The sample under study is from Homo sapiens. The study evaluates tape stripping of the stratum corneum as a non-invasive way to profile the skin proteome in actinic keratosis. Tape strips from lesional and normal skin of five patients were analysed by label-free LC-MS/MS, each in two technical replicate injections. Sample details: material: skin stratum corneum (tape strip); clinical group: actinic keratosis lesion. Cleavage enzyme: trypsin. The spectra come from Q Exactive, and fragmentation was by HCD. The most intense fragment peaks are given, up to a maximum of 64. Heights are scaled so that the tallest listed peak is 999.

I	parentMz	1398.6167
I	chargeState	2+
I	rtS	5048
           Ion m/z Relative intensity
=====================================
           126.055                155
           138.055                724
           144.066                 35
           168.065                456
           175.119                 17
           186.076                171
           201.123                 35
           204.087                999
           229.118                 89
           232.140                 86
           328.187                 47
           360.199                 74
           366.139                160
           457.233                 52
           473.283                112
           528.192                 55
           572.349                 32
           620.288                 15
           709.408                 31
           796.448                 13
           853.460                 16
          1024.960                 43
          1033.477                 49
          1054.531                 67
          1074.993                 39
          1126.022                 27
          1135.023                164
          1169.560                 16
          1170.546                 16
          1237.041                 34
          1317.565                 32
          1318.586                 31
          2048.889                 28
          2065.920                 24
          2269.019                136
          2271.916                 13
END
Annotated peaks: 175.119 y1 +R, 232.140 y2 +G, 360.199 y3 +Q, 473.283 y4 +L, 572.349 y5 +V, 709.408 y6 +H, 796.448 y7 +S, 853.460 y8 +G, 1054.531 y10 +SN, 1169.560 y11 +D, 229.118 b2 +DI, 328.187 b3 +V, 457.233 b4 +E, 620.288 b5 +Y, 201.123 a2, 138.055 oxonium HexNAc fragment, 144.066 oxonium HexNAc fragment, 168.065 oxonium HexNAc-2H2O, 186.076 oxonium HexNAc-H2O, 204.087 oxonium HexNAc, 366.139 oxonium HexHexNAc, 528.192 oxonium Hex2HexNAc, 1033.477 Y0++, 1135.023 Y1++, 1317.565 Y3++, 2065.920 Y0, 2269.019 Y1
Peptide matches:
#1 DIVEYYNDSNGSHVLQGR, carrying an N-glycan of composition HexNAc2Hex2 (+730.264 Da) at an undetermined site, 0.90